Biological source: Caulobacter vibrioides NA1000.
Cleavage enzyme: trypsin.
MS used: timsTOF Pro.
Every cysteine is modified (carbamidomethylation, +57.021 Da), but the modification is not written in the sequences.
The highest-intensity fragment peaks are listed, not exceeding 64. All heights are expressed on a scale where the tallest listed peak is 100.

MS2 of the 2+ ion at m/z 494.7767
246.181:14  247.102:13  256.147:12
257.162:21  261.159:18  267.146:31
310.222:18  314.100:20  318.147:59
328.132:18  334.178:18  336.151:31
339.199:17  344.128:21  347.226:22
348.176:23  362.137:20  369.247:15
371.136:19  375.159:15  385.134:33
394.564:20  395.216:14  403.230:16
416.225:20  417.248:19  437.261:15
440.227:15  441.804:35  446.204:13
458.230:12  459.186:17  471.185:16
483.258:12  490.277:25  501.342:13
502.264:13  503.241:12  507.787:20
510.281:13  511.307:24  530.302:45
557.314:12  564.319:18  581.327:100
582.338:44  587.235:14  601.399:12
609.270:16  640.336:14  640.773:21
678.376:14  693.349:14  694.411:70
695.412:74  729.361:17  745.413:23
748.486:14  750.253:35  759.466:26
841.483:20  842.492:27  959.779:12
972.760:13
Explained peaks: 246.181 y2, 267.146 a2, 339.199 y6-NH3^2+, 347.226 y3, 581.327 y5, 694.411 y6, 841.483 y7
Possible sequences:
1) FFIAYTVK - 0.99
Mods: none; Molecular formula: C51H73N9O11; Calculated monoisotopic mass: 987.5430 Da; Intensity explained: 19%; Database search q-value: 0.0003